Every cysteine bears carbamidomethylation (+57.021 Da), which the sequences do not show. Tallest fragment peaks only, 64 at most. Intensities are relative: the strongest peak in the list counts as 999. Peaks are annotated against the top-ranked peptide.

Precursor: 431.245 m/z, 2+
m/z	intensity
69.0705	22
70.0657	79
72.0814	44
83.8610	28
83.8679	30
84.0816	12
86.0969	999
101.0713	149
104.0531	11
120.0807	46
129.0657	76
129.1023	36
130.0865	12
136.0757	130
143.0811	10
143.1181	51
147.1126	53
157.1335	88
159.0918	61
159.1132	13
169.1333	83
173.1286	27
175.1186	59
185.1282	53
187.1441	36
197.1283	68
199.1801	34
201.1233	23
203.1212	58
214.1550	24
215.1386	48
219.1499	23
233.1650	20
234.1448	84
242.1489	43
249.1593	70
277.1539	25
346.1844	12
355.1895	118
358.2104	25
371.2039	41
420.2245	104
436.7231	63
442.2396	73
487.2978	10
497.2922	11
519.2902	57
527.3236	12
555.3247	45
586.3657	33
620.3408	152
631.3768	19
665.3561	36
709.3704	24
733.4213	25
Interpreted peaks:
y1 +K	147.1126
y2 +S	234.1448
y3 +W	420.2245
y4 +V	519.2902
y5 +T	620.3408
y6 +I	733.4213
b2 +GA	129.0657
b3 +I	242.1489
y1-H2O	129.1023
y1-NH3	130.0865
y6-H2O^2	358.2104
a2	101.0713
a3	214.1550
int AI-CO	157.1335
int TV-CO	173.1286
int AI	185.1282
int IT-CO	187.1441
int IT-H2O	197.1283
int TV	201.1233
int IT	215.1386
immonium V	72.0814
immonium K-NH3	84.0816
immonium L/I	86.0969
immonium W	159.0918
Rank 1: GAITVWSK (prob. 0.99)
Chemical formula: C40H64N10O11 | Calculated monoisotopic mass: 860.4756 Da | Matched intensity: 64% | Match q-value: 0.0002 | Taxon: Psylliodes chrysocephalus | Measured neutral mass: 860.475 Da | Residues the ladder does not order: G1-A2
Probably co-isolated: RVDAILAIYPDGHKR, 4+, precursor 431.75. Ions: y1 175.1186, b3 371.2039, b4 442.2396, y4 497.2922, b5 555.3247, y6 709.3704

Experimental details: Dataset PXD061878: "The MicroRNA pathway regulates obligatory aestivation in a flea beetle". The specimen is from Psylliodes chrysocephalus. The sample: material: whole body, adult females (pool of 4). The protease used was trypsin. Instrument used: Q Exactive. Fragmentation used: HCD.